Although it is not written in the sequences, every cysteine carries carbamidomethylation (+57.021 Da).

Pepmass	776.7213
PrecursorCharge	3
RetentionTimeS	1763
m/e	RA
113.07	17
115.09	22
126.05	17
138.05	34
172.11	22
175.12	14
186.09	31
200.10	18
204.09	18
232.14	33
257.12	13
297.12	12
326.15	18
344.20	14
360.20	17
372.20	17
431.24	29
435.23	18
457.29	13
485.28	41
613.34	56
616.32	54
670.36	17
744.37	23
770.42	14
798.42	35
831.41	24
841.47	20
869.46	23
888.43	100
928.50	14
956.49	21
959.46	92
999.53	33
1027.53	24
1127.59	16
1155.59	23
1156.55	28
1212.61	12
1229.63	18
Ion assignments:
175.12,y1 +R
232.14,y2 +G
360.20,y3 +Q
431.24,y4 +A
616.32,y6 +GQ
744.37,y7 +Q
831.41,y8 +S
888.43,y9 +G
959.46,y10 +A
372.20,b4
485.28,b5 +L
613.34,b6 +Q
670.36,b7 +G
798.42,b8 +Q
869.46,b9 +A
435.23,b9^2+
956.49,b10 +S
1027.53,b11 +A
457.29,a5
770.42,a8
841.47,a9
928.50,a10
999.53,a11
172.11,int. QA-28
186.09,int. QG
200.10,int. QA
257.12,int. GQA
Leading candidate: RSGALQGQASAQ[+0.9840]GRAGSQGQAQGR (prob. 80%) or RSGALQGQASAQGRAGSQGQAQGR picked at isotope +1 (prob. 10%)
Measured neutral mass: 2327.142 Da

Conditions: Source species: Mus musculus. The study maps site-specific N-glycoforms across six mouse tissues (kidney, liver, pancreas, spleen, stomach, testis) to compare glycan heterogeneity between tissues. It uses an MS1-based glycopeptide detection method (Glyco-RIDGE). Glycopeptides were desialylated and some were fractionated on reversed-phase (ODS) before LC-MS. The sample: material: stomach. Enzymatic digestion was performed using trypsin. Spectrometer: LTQ Orbitrap Velos.